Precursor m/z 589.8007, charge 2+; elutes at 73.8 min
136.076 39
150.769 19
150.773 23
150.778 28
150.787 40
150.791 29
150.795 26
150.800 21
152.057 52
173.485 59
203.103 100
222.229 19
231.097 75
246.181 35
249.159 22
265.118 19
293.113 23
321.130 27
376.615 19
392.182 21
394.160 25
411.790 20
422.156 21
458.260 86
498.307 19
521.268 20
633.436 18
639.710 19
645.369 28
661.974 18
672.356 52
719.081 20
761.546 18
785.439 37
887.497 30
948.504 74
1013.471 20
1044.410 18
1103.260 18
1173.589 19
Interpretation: TEYLDVPDVK
How sure: 99%
Next best: none
Explained intensity: 46%
Bonds covered: 5 of 9
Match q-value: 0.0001
Stretches of unproven order: T1-E2, D5-V6, P7-D8, V9-K10
Peak assignments:
| m/z | ion |
|---|---|
| 203.103 | a2 |
| 458.260 | y4 |
| 231.097 | b2 |
| 948.504 | y8 |
| 672.356 | y6 |
| 136.076 | immonium Y |
| 785.439 | y7 |
| 246.181 | y2 |
| 394.160 | b3 |
| 293.113 | internal EY |
| 392.182 | internal YLD |
| 265.118 | internal EY-CO |

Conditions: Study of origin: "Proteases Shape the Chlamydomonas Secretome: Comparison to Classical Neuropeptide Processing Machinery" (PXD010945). Species of origin: Chlamydomonas reinhardtii. Sample details: material: soluble secretome of mating gametes; extract: SDS-PAGE gel slice, tryptic digest. Peptides were produced with trypsin as the protease. Instrument | Orbitrap Fusion.